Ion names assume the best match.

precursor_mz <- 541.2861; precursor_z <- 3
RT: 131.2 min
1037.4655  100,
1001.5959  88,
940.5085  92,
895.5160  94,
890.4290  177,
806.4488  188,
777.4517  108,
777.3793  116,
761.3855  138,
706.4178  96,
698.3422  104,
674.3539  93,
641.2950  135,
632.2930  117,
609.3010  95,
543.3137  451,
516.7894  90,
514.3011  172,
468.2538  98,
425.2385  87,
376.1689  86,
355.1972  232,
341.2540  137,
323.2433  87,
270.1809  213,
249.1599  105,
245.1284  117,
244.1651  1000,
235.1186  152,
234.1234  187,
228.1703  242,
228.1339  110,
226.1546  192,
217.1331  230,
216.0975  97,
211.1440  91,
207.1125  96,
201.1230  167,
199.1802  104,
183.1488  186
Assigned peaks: 211.1440 (b(2)-NH3) | 217.1331 (PF-CO internal) | 226.1546 (y(2)-H2O) | 228.1703 (b(2)) | 244.1651 (y(2)) | 245.1284 (PF internal) | 323.2433 (b(3)-H2O) | 341.2540 (b(3)) | 355.1972 (y(3)-H2O) | 543.3137 (y(5)) | 609.3010 (y(11)-CH4SO++) | 632.2930 (y(11)-H2O++) | 641.2950 (y(11)++) | 674.3539 (y(6)) | 761.3855 (y(7)) | 890.4290 (y(8)) | 1037.4655 (y(9))
Best match: VKLPFM[Oxidation]ESMGLEPK - 90%
Modifications: oxidation on M6
Elemental formula: C73H120N16O21S2
Protein match: arsenite-transporting ATPase (CT0980, Q8KDR5)
Position in protein: 335-348

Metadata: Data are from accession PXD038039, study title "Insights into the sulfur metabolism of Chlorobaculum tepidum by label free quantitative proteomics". The sample is from Chlorobaculum tepidum TLS. Sample conditions: material: whole cell lysate; time: 20 hours post incubation. Proteolysis was carried out with trypsin. MS/MS fragmentation: HCD.